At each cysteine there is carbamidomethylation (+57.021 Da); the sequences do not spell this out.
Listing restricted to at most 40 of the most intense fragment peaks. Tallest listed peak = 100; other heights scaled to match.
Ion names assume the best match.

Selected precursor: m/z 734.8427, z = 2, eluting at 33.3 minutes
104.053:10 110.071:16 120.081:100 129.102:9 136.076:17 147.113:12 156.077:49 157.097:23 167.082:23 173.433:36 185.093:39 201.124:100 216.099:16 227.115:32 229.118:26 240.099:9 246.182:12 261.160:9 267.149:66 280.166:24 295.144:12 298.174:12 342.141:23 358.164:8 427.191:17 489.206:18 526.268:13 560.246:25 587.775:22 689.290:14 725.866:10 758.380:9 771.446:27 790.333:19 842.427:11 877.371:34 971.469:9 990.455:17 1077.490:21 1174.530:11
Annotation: 156.08 y1 +H, 227.12 y2 +A, 342.14 y3 +D, 489.21 y4 +F, 560.25 y5 +A, 689.29 y6 +E, 790.33 y7 +T, 877.37 y8 +S, 990.46 y9 +L, 1077.49 y10 +S, 1174.53 y11 +P, 587.78 y11++, 295.14 b2 +FF, 267.15 a2, 157.10 int PS-CO, 167.08 int PS-H2O, 185.09 int PS, 201.12 int SL, 280.17 int PSL-H2O, 298.17 int PSL, 110.07 imm. H, 120.08 imm. F
Peptide: FFPSLSTEAFDAH
How sure: 99%
Not ruled out: none in contention
Modifications: none; Molecular formula: C69H93N15O21; Theoretical neutral mass: 1467.6670 Da; Bond coverage: 11 of 12; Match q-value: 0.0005; Measured neutral mass: 1467.671 Da; Cleavage: one end was not made by the enzyme; Stretches of unproven order: none

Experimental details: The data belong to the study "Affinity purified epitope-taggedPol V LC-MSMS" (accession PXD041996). The sample was sourced from Arabidopsis thaliana. The sample: strain: T87 cell line; material: cultured cells; genotype: stably expressing 3xFLAG-10xHis-NRPE1 and GFP; extract: anti-FLAG affinity purified Pol V complex; medium: JPL3 medium. Proteins were cut into peptides with trypsin. Fragmentation by HCD; spectra measured on Q Exactive.